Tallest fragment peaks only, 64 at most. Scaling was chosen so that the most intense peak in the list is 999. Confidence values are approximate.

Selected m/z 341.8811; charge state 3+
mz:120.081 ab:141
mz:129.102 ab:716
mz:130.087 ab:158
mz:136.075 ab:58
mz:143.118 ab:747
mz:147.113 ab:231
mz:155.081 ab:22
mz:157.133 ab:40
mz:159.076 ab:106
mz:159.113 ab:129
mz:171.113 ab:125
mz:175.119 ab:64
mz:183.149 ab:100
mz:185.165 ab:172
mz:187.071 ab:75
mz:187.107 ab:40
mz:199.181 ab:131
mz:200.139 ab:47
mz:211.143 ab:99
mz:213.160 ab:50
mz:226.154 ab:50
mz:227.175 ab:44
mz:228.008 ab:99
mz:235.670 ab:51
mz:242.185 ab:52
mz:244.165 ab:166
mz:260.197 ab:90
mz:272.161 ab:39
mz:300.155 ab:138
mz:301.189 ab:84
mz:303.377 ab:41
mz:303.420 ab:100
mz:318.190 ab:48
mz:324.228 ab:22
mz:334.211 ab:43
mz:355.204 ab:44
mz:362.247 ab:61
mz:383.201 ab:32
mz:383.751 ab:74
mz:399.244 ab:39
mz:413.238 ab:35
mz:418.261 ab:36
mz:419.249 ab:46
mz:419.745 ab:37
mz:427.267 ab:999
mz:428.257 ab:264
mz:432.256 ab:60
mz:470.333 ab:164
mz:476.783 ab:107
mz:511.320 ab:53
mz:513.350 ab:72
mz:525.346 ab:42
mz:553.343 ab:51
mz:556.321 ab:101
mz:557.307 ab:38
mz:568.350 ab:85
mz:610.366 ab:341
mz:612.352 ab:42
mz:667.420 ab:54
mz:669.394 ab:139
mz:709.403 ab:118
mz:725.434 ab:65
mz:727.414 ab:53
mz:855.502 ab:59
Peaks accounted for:
y8(2+) 427.267
a2 143.118
y1-18 129.102
b6 610.366
y1 147.113
y2 244.165
y1-17 130.087
internal SV-28 159.113
b2 171.113
internal PL-28 183.149
internal PL 211.143
y3 301.189
y7(2+) 383.751
y6 667.420
y5 511.320
y2-18 226.154
y6(2+) 334.211
internal SV 187.107
y8-18(2+) 418.261
internal GP 155.081
Peptide: GLSVRPLGPK
Confidence in the match: confident
PTMs: none; Formula: C46H82N14O12; Error: -2.1 ppm; Share of listed intensity explained: 56%

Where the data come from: Digestion was done with trypsin. Peptides were fragmented with HCD.